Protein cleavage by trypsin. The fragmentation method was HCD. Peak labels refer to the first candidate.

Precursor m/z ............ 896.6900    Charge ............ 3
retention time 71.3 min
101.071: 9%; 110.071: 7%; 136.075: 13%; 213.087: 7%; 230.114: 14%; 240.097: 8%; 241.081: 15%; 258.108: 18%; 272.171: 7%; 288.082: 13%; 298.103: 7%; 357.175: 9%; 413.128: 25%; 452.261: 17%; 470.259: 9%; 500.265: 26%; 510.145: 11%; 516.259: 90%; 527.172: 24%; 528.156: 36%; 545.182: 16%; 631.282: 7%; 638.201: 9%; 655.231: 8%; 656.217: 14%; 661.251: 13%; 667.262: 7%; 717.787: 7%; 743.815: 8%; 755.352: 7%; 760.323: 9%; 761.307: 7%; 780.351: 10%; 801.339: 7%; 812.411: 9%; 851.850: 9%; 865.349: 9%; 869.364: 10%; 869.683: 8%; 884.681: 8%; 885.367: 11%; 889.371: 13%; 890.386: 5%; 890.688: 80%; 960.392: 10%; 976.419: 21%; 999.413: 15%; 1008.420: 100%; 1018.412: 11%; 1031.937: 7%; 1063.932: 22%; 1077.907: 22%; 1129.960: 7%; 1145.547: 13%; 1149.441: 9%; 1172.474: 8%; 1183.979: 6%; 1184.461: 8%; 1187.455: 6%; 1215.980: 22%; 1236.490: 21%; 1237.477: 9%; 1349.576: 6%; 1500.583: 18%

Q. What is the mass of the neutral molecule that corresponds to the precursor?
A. From (m/z − 1.00728) × 3 we get 2687.048 Da.

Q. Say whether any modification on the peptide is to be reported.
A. Modified: yes (oxidation on M21).

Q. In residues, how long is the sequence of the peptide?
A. 23 amino acid residues.

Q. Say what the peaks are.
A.
* 1008.420 = y17++
* 516.259 = y4+
* 890.688 = precursor-H2O+++
* 528.156 = b5-NH3+
* 413.128 = b4-NH3+
* 527.172 = b5-H2O+
* 1077.907 = b19-H2O++
* 1063.932 = y18-NH3++
* 1215.980 = y21++
* 1236.490 = y10+
* 976.419 = y17-CH4SO++
* 258.108 = b2+
* 452.261 = y4-CH4SO+
* 545.182 = b5+
* 999.413 = y17-H2O++
* 241.081 = b2-NH3+
* 230.114 = a2+
* 656.217 = b6-NH3+
* 288.082 = GDD internal
* 661.251 = b12-H2O++
* 889.371 = y7+
* 1018.412 = y8+
* 101.071 = a1+
* 851.850 = y14++
* 760.323 = y6+
* 1149.441 = y9+
* 655.231 = b6-H2O+
* 240.097 = b2-H2O+
* 743.815 = y12++
* 298.103 = b3-NH3+
* 272.171 = y2+
* 717.787 = b13-H2O++
* 761.307 = b14-H2O++
* 1129.960 = y19++
* 667.262 = PSETDH internal
* 631.282 = y5+
* 213.087 = DP internal
* 801.339 = y13++
* 110.071 = imm. H
* 1183.979 = y21-CH4SO++
* 1187.455 = y20++
* 1349.576 = y11+

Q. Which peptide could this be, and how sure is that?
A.
1) QEGDDQPSETDHLSMEEEDPM(ox)PR - 99%

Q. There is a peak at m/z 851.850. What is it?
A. The m/z 851.850 peak is y14++, meaning the last 14 residues (TDHLSMEEEDPMPR), charge 2+.